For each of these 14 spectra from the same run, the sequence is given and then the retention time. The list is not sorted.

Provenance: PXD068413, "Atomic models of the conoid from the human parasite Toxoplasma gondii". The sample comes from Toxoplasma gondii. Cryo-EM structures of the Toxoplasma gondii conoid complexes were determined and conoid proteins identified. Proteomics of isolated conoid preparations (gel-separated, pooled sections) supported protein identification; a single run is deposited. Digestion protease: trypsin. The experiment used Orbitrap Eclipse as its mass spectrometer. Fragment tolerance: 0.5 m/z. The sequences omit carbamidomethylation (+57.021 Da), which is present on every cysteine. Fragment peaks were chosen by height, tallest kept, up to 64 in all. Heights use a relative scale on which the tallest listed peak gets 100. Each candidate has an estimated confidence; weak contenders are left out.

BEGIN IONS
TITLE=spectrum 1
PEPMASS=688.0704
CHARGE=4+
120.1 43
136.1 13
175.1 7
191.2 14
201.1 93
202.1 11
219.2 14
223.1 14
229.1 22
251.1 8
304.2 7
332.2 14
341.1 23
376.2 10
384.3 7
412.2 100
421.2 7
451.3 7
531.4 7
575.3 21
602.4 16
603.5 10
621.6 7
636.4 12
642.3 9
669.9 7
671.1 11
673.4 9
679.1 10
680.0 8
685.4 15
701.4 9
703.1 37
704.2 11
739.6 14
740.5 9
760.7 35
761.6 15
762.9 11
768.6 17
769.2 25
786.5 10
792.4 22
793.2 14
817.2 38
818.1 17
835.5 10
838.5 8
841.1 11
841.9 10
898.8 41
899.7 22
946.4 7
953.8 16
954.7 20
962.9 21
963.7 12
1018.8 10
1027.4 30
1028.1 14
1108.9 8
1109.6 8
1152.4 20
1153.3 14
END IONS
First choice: DIFASYEQYIDYKCDHVALNER
Match confidence: 99%
Matched peaks: {"y1 +R": 175.1, "y2 +E": 304.2, "y4 +LN": 531.4, "y5 +A": 602.4, "y6 +V": 701.4, "y7 +H": 838.5, "y10^2 +KCD": 621.6, "y11^2 +Y": 703.1, "y12^2 +D": 760.7, "y13^2 +I": 817.2, "y14^2 +Y": 898.8, "y15^2 +Q": 962.9, "y15^3": 642.3, "y16^2 +E": 1027.4, "y16^3": 685.4, "y17^2 +Y": 1108.9, "y17^3": 739.6, "y18^2 +S": 1152.4, "y19^3 +A": 792.4, "b2 +DI": 229.1, "b3 +F": 376.2, "b8": 954.7, "b11^2 +YID": 673.4, "a2": 201.1, "y8 or y15-H2O^2": 953.8, "imm F": 120.1, "imm Y": 136.1}
Eluted at 81.5 min

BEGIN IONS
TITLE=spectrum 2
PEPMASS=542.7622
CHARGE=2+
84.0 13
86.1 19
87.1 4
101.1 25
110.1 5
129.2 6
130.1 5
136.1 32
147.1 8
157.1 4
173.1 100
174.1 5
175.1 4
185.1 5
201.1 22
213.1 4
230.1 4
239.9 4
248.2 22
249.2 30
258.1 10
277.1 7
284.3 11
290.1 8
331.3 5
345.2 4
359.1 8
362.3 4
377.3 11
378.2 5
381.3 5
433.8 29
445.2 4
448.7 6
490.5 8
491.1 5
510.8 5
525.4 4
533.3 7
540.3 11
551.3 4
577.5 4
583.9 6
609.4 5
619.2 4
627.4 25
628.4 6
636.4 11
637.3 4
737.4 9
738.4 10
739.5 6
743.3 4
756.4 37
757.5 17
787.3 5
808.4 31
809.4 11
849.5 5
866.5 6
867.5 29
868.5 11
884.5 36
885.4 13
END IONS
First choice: SLQESYETK
Match confidence: 99%
Matched peaks: {"y1 +K": 147.1, "y2 +T": 248.2, "y3 +E": 377.3, "y4 +Y": 540.3, "y5 +S": 627.4, "y6 +E": 756.4, "y7 +Q": 884.5, "b2 +SL": 201.1, "y1-H2O": 129.2, "y2-H2O": 230.1, "y5-H2O": 609.4, "y6-H2O": 738.4, "y7-H2O": 866.5, "y7-NH3": 867.5, "y7-H2O^2": 433.8, "a2": 173.1, "imm L/I": 86.1, "imm Y": 136.1, "y5 iso1": 628.4, "y6-H2O iso1": 739.5, "y6 iso1": 757.5, "y7-NH3 iso1": 868.5, "y7 iso1": 885.4}
Eluted at 16.6 min

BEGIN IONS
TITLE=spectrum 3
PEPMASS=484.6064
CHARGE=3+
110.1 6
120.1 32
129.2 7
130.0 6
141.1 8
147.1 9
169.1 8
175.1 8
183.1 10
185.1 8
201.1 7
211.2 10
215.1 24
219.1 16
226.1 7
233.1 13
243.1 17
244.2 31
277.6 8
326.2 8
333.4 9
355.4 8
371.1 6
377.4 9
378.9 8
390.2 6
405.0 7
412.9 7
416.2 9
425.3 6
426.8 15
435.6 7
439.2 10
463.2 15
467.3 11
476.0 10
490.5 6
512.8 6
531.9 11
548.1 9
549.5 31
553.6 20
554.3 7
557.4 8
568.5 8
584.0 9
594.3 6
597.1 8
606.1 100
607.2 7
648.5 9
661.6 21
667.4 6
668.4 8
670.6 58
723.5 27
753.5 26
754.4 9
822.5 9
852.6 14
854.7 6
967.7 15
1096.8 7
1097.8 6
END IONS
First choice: M(ox)LEPLVSLHQLR
Match confidence: 99%
Matched peaks: {"y1 +R": 175.1, "y3 +QL": 416.2, "y4 +H": 553.6, "y6 +SL": 753.5, "y6^2": 377.4, "y7 +V": 852.6, "y7^2": 426.8, "y9^2 +PL": 531.9, "b3 +M(ox)LE": 390.2, "b4^2 +P": 244.2, "y5-H2O": 648.5, "b2-H2O": 243.1, "a1": 120.1, "a2": 233.1, "imm H": 110.1, "y6 iso1": 754.4}
Eluted at 59.9 min

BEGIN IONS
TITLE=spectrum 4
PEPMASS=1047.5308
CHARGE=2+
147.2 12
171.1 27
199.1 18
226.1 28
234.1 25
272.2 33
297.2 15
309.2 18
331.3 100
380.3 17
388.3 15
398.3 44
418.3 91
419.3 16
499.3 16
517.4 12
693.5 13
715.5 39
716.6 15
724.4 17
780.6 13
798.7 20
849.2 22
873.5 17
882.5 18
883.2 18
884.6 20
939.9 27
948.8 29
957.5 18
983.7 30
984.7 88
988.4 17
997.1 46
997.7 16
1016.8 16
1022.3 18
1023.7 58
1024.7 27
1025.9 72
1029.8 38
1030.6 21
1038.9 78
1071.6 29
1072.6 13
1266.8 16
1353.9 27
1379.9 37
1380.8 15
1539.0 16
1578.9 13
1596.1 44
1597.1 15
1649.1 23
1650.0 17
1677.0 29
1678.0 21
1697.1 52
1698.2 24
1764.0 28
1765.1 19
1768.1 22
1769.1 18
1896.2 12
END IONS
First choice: TPQATGGQSSRPPNPTVSPSK
Match confidence: 99%
Matched peaks: {"y1 +K": 147.2, "y2 +S": 234.1, "y3 +P": 331.3, "y4 +S": 418.3, "y5 +V": 517.4, "y7 +PT": 715.5, "y10 +PPN": 1023.7, "y12 +SR": 1266.8, "y13 +S": 1353.9, "y15 +GQ": 1539.0, "y16 +G": 1596.1, "y16^2": 798.7, "y17 +T": 1697.1, "y17^2": 849.2, "y18 +A": 1768.1, "y18^2": 884.6, "y19 +Q": 1896.2, "y19^2": 948.8, "y20^2 +P": 997.1, "b2 +TP": 199.1, "b4 +QA": 398.3, "b5 +T": 499.3, "b11": 1071.6, "b14 +PPN": 1379.9, "b17 +PTV": 1677.0, "b18 +S": 1764.0, "b18^2": 882.5, "y16-NH3": 1578.9, "b3-H2O": 309.2, "b4-H2O": 380.3, "b8-NH3": 724.4, "a2": 171.1, "precursor-H2O^2": 1038.9, "y4 iso1": 419.3, "y7 iso1": 716.6, "y10 iso1": 1024.7, "b11 iso1": 1072.6, "b14 iso1": 1380.8, "y16 iso1": 1597.1, "b17 iso1": 1678.0, "y17 iso1": 1698.2, "b18 iso1": 1765.1, "y18 iso1": 1769.1}
Eluted at 17.8 min

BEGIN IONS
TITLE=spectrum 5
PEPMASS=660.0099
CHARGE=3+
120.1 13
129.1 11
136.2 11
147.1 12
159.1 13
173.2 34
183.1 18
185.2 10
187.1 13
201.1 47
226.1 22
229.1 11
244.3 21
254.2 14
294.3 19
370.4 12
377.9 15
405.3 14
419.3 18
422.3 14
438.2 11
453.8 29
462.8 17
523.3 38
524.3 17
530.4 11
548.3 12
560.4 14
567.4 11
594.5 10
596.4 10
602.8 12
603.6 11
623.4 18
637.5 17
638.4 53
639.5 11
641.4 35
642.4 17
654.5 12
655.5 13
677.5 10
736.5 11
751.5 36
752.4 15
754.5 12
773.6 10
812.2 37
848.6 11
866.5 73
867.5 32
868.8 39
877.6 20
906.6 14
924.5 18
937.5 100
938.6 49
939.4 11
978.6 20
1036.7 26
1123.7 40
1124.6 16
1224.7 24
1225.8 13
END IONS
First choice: VTASGPQLTSVADLDTQFK
Match confidence: 99%
Matched peaks: {"y1 +K": 147.1, "y2 +F": 294.3, "y3 +Q": 422.3, "y4 +T": 523.3, "y5 +D": 638.4, "y6 +L": 751.5, "y7 +D": 866.5, "y8 +A": 937.5, "y9 +V": 1036.7, "y10 +S": 1123.7, "y11 +T": 1224.7, "b2 +VT": 201.1, "b7": 641.4, "b8 +L": 754.5, "y3-NH3": 405.3, "b2-H2O": 183.1, "b3-H2O": 254.2, "b7-H2O": 623.4, "b8-H2O": 736.5, "b9-H2O^2": 419.3, "b10-H2O": 924.5, "b10-H2O^2": 462.8, "a2": 173.2, "a3": 244.3, "imm F": 120.1, "y4 iso1": 524.3, "y5 iso1": 639.5, "b7 iso1": 642.4, "y6 iso1": 752.4, "y7 iso1": 867.5, "y8 iso1": 938.6, "y10 iso1": 1124.6, "y11 iso1": 1225.8}
Eluted at 75.3 min

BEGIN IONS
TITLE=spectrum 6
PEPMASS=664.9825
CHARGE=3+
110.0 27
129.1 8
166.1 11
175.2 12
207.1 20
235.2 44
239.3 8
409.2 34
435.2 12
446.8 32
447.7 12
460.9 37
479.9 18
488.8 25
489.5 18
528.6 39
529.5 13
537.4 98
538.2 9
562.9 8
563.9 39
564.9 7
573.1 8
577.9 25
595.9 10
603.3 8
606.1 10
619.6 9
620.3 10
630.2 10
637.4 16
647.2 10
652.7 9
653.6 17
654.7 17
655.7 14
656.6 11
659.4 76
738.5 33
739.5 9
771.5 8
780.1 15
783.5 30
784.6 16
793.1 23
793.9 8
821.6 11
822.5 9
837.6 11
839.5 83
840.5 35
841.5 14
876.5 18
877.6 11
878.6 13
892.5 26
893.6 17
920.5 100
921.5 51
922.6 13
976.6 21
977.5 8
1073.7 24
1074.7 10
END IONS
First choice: YRDQYGHPHTTLDFSR
Match confidence: 99%
Matched peaks: {"y1 +R": 175.2, "y3 +FS": 409.2, "y5 +LD": 637.4, "y6 +T": 738.5, "y7 +T": 839.5, "y8 +H": 976.6, "y8^2": 488.8, "y9 +P": 1073.7, "y9^2": 537.4, "y10^2 +H": 606.1, "y13^2 +QYG": 780.1, "y14^2 +D": 837.6, "b3 +YRD": 435.2, "b6 +QYG": 783.5, "b7 +H": 920.5, "b7^2": 460.9, "b9^2 +PH": 577.9, "b13^2": 793.1, "y5-NH3": 620.3, "b10-H2O^2": 619.6, "a7": 892.5, "precursor-H2O^3": 659.4, "imm H": 110.0, "y6 iso1": 739.5, "b6 iso1": 784.6, "y7 iso1": 840.5, "b7 iso1": 921.5, "y8 iso1": 977.5, "y9 iso1": 1074.7}
Eluted at 28.5 min

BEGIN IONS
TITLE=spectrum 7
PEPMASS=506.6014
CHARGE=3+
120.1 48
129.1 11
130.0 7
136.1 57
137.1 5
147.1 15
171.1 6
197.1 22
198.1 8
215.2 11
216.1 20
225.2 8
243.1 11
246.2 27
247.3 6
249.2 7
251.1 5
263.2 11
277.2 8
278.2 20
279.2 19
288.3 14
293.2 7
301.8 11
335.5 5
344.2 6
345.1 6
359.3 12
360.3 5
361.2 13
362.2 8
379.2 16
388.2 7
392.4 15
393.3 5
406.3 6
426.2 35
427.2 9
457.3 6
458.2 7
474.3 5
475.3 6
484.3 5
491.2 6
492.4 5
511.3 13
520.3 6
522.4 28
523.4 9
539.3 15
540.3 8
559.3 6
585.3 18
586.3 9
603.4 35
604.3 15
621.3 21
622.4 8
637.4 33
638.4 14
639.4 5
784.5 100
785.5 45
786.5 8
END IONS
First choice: ELYNTLFDYIVK
Match confidence: 99%
Matched peaks: {"y1 +K": 147.1, "y2 +V": 246.2, "y3 +I": 359.3, "y4 +Y": 522.4, "y5 +D": 637.4, "y6 +F": 784.5, "b2 +EL": 243.1, "b3 +Y": 406.3, "b4 +N": 520.3, "b5 +T": 621.3, "b2-H2O": 225.2, "b3-H2O": 388.2, "b5-H2O": 603.4, "a2": 215.2, "imm F": 120.1, "imm Y": 136.1, "y4 iso1": 523.4, "b5 iso1": 622.4, "y6 iso1": 785.5}
Eluted at 98.4 min

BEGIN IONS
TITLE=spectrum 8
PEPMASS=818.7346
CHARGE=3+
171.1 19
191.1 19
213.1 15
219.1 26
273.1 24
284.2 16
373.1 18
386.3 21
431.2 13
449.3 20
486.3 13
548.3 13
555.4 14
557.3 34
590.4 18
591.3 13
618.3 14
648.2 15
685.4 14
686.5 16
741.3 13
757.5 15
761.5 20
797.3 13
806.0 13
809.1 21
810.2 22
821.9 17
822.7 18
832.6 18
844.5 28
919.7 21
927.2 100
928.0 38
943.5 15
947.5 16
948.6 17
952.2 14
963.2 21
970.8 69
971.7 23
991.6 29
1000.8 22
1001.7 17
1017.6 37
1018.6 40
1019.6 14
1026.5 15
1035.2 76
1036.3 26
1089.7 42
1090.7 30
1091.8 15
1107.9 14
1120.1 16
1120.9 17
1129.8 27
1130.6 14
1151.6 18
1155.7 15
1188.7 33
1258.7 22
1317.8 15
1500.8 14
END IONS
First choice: GSAGLESPIAAELEEGEEKPSPEK
Match confidence: 99%
Matched peaks: {"y3 +PEK": 373.1, "y5 +PS": 557.3, "y6 +K": 685.4, "y8 +EE": 943.5, "y9 +G": 1000.8, "y10 +E": 1129.8, "y11 +E": 1258.7, "y12^2 +L": 686.5, "y13 +E": 1500.8, "y15^2 +AA": 821.9, "y17^2 +PI": 927.2, "y18^2 +S": 970.8, "y19^2 +E": 1035.2, "y21^2 +GL": 1120.1, "y22^2 +A": 1155.7, "b4": 273.1, "b5 +L": 386.3, "y9 iso1": 1001.7, "y10 iso1": 1130.6}
Eluted at 63.5 min

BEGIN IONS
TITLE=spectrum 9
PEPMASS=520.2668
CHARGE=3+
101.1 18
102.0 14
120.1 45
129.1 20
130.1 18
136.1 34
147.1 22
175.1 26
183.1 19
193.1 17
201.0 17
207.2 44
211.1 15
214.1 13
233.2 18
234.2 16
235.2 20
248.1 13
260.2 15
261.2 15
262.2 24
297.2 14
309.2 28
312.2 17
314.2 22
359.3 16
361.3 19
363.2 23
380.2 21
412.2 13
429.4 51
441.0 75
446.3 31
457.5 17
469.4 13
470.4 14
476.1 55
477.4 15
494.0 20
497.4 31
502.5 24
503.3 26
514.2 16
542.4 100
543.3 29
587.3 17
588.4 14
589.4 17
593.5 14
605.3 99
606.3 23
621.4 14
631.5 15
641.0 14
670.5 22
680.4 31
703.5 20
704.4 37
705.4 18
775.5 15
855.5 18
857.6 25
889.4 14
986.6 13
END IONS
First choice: SFQLPPNAVEDSVR
Match confidence: 99%
Matched peaks: {"y1 +R": 175.1, "y3 +SV": 361.3, "y5 +ED": 605.3, "y6 +V": 704.4, "y7 +A": 775.5, "y8 +N": 889.4, "y9 +P": 986.6, "y9^2": 494.0, "b2 +SF": 235.2, "b3 +Q": 363.2, "b6 +LPP": 670.5, "b8 +NA": 855.5, "y5-H2O": 587.3, "a2": 207.2, "y4 or b4": 476.1, "y10^2 or b10^2": 542.4, "imm F": 120.1, "y5 iso1": 606.3, "y6 iso1": 705.4}
Eluted at 64.0 min

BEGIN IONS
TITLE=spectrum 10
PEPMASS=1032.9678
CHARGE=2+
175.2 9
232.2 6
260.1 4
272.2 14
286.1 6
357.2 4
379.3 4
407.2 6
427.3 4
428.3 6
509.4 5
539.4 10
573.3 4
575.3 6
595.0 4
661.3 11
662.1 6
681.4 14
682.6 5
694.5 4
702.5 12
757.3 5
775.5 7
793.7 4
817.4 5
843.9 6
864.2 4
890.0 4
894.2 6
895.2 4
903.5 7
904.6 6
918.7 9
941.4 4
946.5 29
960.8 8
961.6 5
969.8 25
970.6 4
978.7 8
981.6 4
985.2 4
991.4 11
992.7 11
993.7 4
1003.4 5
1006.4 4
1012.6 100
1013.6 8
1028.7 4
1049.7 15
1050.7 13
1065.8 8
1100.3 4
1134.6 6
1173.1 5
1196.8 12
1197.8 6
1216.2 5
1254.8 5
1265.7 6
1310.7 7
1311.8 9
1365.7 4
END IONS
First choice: CVM(ox)SNFNFGPTLGTGSFGR
Match confidence: 99%
Matched peaks: {"y1 +R": 175.2, "y7": 681.4, "y10 +PTL": 992.7, "y11 +G": 1049.7, "y12 +F": 1196.8, "y13 +N": 1310.7, "y17^2": 903.5, "b2 +CV": 260.1, "b3 +M(ox)": 407.2, "y7 iso1": 682.6, "y10 iso1": 993.7, "y11 iso1": 1050.7, "y12 iso1": 1197.8}
Eluted at 78.2 min

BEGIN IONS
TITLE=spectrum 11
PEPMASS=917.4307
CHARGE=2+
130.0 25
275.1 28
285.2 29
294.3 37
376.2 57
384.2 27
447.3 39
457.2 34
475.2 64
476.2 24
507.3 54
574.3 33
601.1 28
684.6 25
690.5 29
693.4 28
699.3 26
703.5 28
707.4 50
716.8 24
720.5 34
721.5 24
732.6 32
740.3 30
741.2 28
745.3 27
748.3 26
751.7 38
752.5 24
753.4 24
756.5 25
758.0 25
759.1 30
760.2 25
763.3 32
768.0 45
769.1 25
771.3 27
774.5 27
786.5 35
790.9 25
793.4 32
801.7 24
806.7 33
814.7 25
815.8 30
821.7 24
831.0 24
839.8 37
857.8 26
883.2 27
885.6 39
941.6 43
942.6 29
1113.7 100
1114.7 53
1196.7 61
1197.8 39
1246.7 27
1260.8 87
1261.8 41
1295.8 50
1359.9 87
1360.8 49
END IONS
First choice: TGGCVVM(ox)GDSFSINVFK
Match confidence: 99%
Matched peaks: {"y2 +FK": 294.3, "y4 +NV": 507.3, "y6 +SI": 707.4, "y8 +SF": 941.6, "y10 +GD": 1113.7, "y11 +M(ox)": 1260.8, "y12 +V": 1359.9, "b4": 376.2, "b5 +V": 475.2, "b6 +V": 574.3, "y6-NH3": 690.5, "b5-H2O": 457.2, "b7-H2O": 703.5, "a7": 693.4, "b5 iso1": 476.2, "y8 iso1": 942.6, "y10 iso1": 1114.7, "y11 iso1": 1261.8, "y12 iso1": 1360.8}
Eluted at 77.8 min

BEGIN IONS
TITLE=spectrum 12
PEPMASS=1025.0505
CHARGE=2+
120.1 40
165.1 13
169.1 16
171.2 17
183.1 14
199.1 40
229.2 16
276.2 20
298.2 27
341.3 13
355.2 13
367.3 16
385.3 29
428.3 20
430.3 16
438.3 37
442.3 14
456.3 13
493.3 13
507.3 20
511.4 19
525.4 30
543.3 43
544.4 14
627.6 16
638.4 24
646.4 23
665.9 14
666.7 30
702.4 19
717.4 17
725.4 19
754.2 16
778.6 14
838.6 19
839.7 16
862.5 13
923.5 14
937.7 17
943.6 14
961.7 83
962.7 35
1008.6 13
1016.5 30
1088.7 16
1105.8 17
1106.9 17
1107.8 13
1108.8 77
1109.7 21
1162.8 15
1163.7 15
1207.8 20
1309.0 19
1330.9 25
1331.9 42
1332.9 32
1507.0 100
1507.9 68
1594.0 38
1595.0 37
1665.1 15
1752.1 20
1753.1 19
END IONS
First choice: TPVSASPTTVFPFASEGLLK
Match confidence: 99%
Matched peaks: {"y4": 430.3, "y6 +SE": 646.4, "y7 +A": 717.4, "y9 +PF": 961.7, "y10 +F": 1108.8, "y11 +V": 1207.8, "y14 +PTT": 1507.0, "y14^2": 754.2, "y15 +S": 1594.0, "y16 +A": 1665.1, "y17 +S": 1752.1, "b2 +TP": 199.1, "b3 +V": 298.2, "b4 +S": 385.3, "b5 +A": 456.3, "b6 +S": 543.3, "b11": 1088.7, "y9-H2O": 943.6, "b4-H2O": 367.3, "b5-H2O": 438.3, "b6-H2O": 525.4, "b10-H2O": 923.5, "a2": 171.2, "a5": 428.3, "precursor-H2O^2": 1016.5, "imm F": 120.1, "b6 iso1": 544.4, "y9 iso1": 962.7, "y10 iso1": 1109.7, "y14 iso1": 1507.9, "y15 iso1": 1595.0, "y17 iso1": 1753.1}
Eluted at 91.9 min

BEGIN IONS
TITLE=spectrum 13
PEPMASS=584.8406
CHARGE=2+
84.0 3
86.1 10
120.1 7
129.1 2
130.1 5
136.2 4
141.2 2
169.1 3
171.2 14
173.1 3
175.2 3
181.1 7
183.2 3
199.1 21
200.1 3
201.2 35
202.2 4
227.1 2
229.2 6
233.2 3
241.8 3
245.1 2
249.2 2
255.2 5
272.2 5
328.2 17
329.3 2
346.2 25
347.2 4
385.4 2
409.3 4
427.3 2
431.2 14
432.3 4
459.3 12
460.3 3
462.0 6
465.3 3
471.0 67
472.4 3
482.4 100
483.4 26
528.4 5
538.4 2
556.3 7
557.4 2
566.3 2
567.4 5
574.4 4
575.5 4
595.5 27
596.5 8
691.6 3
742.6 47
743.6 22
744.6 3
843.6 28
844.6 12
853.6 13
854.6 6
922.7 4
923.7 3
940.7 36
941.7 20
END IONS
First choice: DLPTFIPLPR
Match confidence: 99%
Matched peaks: {"y1 +R": 175.2, "y2 +P": 272.2, "y3 +L": 385.4, "y4 +P": 482.4, "y5 +I": 595.5, "y6 +F": 742.6, "y7 +T": 843.6, "y8 +P": 940.7, "y8^2": 471.0, "b2 +DL": 229.2, "b4 +PT": 427.3, "b5 +F": 574.4, "y2-NH3": 255.2, "y4-NH3": 465.3, "y8-H2O": 922.7, "b4-H2O": 409.3, "b5-H2O": 556.3, "a2": 201.2, "imm L/I": 86.1, "imm F": 120.1, "y4 iso1": 483.4, "b5-H2O iso1": 557.4, "y5 iso1": 596.5, "y6 iso1": 743.6, "y7 iso1": 844.6, "y8 iso1": 941.7}
Eluted at 89.3 min

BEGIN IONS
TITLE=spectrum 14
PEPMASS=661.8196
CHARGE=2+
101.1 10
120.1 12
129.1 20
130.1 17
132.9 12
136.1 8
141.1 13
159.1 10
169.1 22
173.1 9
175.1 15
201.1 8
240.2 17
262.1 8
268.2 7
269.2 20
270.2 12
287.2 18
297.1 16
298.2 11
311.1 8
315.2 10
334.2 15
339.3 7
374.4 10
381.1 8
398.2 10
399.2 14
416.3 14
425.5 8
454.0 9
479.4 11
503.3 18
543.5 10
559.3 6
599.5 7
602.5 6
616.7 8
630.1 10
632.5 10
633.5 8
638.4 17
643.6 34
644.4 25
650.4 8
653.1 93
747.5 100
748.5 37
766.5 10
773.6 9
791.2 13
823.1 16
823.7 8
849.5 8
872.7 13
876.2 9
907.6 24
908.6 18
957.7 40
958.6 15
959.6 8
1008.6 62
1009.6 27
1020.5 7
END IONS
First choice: QWTCPFSLQR
Match confidence: 99%
Matched peaks: {"y1 +R": 175.1, "y4 +SLQ": 503.3, "y5 +F": 650.4, "y6 +P": 747.5, "y6^2": 374.4, "y7 +C": 907.6, "y8 +T": 1008.6, "b2 +QW": 315.2, "b8": 1020.5, "b3-H2O": 398.2, "b3-NH3": 399.2, "b4-NH3": 559.3, "a1": 101.1, "a2": 287.2, "b3 or y3": 416.3, "precursor-H2O^2": 653.1, "imm F": 120.1, "imm W": 159.1, "y6 iso1": 748.5, "y7 iso1": 908.6, "y8 iso1": 1009.6}
Eluted at 64.6 min